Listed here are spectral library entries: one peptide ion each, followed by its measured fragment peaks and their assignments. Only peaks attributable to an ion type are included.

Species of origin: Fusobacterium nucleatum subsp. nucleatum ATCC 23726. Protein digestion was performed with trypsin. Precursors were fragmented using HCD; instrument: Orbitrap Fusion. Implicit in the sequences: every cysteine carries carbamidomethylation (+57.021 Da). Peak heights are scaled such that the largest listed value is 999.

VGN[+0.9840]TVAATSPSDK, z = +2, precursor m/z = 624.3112
peak(129.102, 668) "a2"
peak(130.086, 229) "y1-NH3"
peak(147.113, 410) "y1"
peak(157.097, 175) "b2"
peak(171.077, 114) "int. TS-H2O"
peak(171.113, 63) "int. VA"
peak(173.129, 85) "int. TV-CO"
peak(189.087, 186) "int. TS"
peak(199.072, 78) "int. N[+0.9840]T-H2O"
peak(201.124, 115) "int. TV"
peak(217.082, 162) "int. N[+0.9840]T"
peak(256.093, 198) "int. GN[+0.9840]T-H2O"
peak(262.140, 106) "y2"
peak(274.104, 116) "int. GN[+0.9840]T"
peak(300.120, 121) "int. PSD"
peak(345.178, 90) "a4"
peak(349.173, 91) "y3"
peak(355.162, 269) "b4-H2O"
peak(373.173, 133) "b4"
peak(387.152, 76) "int. SPSD"
peak(428.215, 165) "y4-H2O"
peak(446.226, 999) "y4"
peak(515.248, 91) "y5-H2O"
peak(533.258, 355) "y5"
peak(634.306, 340) "y6"
peak(687.333, 62) "y7-H2O"
peak(705.344, 535) "y7"
peak(758.370, 69) "y8-H2O"
peak(776.381, 921) "y8"
peak(875.449, 488) "y9"
peak(976.498, 81) "y10"
peak(1091.525, 73) "y11"
peak(1148.546, 209) "y12"
Est. probability: 99%